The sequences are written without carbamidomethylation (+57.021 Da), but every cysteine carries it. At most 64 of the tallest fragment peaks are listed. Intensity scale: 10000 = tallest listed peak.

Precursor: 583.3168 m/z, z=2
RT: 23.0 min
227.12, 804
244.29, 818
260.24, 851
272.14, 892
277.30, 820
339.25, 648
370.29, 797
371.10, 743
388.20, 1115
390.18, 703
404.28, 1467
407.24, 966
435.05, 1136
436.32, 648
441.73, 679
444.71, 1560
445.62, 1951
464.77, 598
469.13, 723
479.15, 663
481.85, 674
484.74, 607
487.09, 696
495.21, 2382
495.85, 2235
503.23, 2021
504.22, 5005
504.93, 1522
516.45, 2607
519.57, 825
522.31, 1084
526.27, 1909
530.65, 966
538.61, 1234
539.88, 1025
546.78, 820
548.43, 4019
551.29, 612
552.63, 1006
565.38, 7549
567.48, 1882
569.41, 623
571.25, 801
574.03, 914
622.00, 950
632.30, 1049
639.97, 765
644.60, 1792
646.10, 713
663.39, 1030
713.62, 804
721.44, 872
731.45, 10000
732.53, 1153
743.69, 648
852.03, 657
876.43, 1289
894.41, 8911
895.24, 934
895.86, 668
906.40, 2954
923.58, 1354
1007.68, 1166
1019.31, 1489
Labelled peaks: y7+ at 731.45, y8+ at 894.41, y9++ or b5-H2O+ at 504.22, b9+ at 906.40, y5+ at 516.45, y6+ at 644.60, y8-H2O+ at 876.43, y9+ at 1007.68, y7+ M+1 at 732.53, b4+ at 435.05, y3+ at 388.20, b5+ at 522.31, b6-H2O+ at 632.30, y10++ at 539.88, a4+ at 407.24, y8+ M+1 at 895.24, b3+ at 272.14, b7+ at 721.44, y2+ at 260.24, a3+ at 244.29, y3-H2O+ at 370.29
What it could be:
* SALYSQAGQLK 99%
Modifications: none
Molecular formula: C51H84N14O17
Monoisotopic mass: 1164.6139 Da
Matched intensity: 46%
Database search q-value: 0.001
Protein: TPR-repeat-containing chaperone protein DNAJ, putative (Tb07.28B13.340, Q57WH8)
Location: 118-128
Protein's organism: Trypanosoma brucei

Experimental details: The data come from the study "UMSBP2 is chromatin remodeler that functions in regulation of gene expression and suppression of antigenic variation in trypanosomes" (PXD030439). Species: Trypanosoma brucei. Cell lysate passed over TbUMSBP2 affinity column; high-salt eluates separated by SDS-PAGE, bands excised and trypsin-digested; peptides analysed by LC-MS/MS on LTQ Orbitrap. Recorded for this sample: material: cell lysate; treatment: affinity pull-down with TbUMSBP2 bait; extract: high-salt eluate, SDS-PAGE gel band, tryptic digest. Proteins were digested with trypsin. Note that the data were acquired on LTQ Orbitrap with CID fragmentation. MS2 resolution: low (0.5 m/z tolerance).